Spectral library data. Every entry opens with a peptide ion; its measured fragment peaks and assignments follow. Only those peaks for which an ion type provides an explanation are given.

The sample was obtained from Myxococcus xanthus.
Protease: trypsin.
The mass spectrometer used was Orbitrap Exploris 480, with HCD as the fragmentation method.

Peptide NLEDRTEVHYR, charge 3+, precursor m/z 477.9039
ion 287.66: 12.2 "y4++"; ion 338.18: 12.5 "y2+"; ion 439.89: 7.3 "y10+++"; ion 472.23: 8.1 "prec-NH3+++"; ion 475.24: 17.6 "y3+"
ion 480.75: 14.1 "y7++"; ion 538.27: 35.0 "y8++"; ion 574.31: 9.0 "y4+"; ion 593.78: 15.9 "y9-H2O++"; ion 602.79: 100.0 "y9++"
ion 659.33: 26.8 "y10++"
Estimated confidence: firm